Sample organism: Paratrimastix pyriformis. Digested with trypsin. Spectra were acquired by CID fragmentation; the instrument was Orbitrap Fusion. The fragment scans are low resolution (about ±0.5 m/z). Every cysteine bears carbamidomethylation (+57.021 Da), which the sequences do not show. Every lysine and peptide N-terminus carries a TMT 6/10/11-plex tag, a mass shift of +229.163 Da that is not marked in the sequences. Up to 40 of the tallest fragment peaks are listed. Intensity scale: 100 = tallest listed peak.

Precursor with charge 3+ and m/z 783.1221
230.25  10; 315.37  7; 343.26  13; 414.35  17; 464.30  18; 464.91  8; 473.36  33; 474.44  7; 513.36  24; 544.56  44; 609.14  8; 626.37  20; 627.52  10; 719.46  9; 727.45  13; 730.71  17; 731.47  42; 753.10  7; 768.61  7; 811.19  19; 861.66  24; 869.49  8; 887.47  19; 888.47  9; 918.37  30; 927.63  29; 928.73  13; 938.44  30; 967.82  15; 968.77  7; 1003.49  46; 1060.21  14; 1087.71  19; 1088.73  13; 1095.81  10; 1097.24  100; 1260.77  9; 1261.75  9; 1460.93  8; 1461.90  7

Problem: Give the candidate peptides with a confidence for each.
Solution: IAVLTCPFECPKPK
Estimated confidence: high
Also possible: none close

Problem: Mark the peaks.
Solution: 315.37 -> a1 | 343.26 -> b1 | 414.35 -> b2 | 464.30 -> y4^2+ | 473.36 -> y2 | 474.44 -> y2 13C | 513.36 -> b3 | 544.56 -> y5^2+ | 609.14 -> y6^2+ | 626.37 -> b4 | 627.52 -> b4 13C | 727.45 -> b5 | 730.71 -> y8^2+ | 811.19 -> y9^2+ | 861.66 -> y10^2+ | 869.49 -> b6-18 | 887.47 -> b6 | 888.47 -> b6 13C | 918.37 -> y11^2+ | 927.63 -> y4 | 928.73 -> y4 13C | 938.44 -> b12^2+ | 967.82 -> y12^2+ | 1003.49 -> y13^2+ | 1087.71 -> y5 | 1088.73 -> y5 13C | 1260.77 -> b9 | 1460.93 -> y8 | 1461.90 -> y8 13C

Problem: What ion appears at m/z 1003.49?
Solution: That's y13^2+ at m/z 1003.49, in other words the last 13 residues (AVLTCPFECPKPK), charge 2+.

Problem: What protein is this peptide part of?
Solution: T-complex protein 1 subunit epsilon (PAPYR_797, A0ABQ8UUH6), residues 248 to 261.

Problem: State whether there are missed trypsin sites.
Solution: The peptide contains none.